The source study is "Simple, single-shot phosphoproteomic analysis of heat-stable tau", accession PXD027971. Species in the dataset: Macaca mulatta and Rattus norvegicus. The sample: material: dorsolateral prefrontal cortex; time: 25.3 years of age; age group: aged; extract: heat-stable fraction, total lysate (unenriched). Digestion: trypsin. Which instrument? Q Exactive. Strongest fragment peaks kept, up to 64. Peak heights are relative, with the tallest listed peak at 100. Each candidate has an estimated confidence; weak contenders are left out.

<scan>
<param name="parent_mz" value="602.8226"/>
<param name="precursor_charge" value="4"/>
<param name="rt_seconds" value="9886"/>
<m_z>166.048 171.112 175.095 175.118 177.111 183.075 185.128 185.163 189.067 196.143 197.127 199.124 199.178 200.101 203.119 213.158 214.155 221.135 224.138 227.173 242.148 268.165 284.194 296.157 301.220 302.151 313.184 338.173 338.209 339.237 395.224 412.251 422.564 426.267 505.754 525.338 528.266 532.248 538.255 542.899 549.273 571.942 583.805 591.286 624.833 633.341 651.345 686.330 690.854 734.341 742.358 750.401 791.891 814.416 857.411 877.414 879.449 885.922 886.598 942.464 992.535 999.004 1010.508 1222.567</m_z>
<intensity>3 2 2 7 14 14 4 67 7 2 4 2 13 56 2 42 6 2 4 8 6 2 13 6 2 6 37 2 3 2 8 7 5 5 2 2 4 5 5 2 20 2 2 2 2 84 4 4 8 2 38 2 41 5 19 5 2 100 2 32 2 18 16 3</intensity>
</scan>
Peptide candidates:
  VLAQLLGMVCDVRPQVHPNYR 0.99
Modified residues: none
Precursor error: -0.2 ppm
Intensity explained: 88%
Bonds covered: 15 of 20
From protein: V-type proton ATPase subunit G 2 (ATP6V1G2, Q5TM18)
Protein positions: 95-115
Species: Macaca mulatta
Neutral mass: 2407.261 Da
Order taken from the database: V1-L2, P14-V16, P18-Y20
Interpreted peaks: 175.118 is y_1, 549.273 is y_4, 686.330 is y_5, 1010.508 is y_8, 505.754 is y_8++, 583.805 is y_9++, 633.341 is y_10++, 422.564 is y_10+++, 690.854 is y_11++, 742.358 is y_12++, 791.891 is y_13++, 528.266 is y_13+++, 857.411 is y_14++, 571.942 is y_14+++, 885.922 is y_15++, 942.464 is y_16++, 999.004 is y_17++, 213.158 is b_2, 284.194 is b_3, 412.251 is b_4, 525.338 is b_5, 532.248 is y_4-NH3, 624.833 is y_10-NH3++, 877.414 is y_15-NH3++, 395.224 is b_4-NH3, 185.163 is a_2, 171.112 is int(LG), 185.128 is int(LA), 189.067 is int(GM), 199.178 is int(LL-CO), 200.101 is int(AQ), 214.155 is int(QL-CO), 227.173 is int(LL), 242.148 is int(QL), 302.151 is int(LGM), 313.184 is int(LAQ), 426.267 is int(LAQL)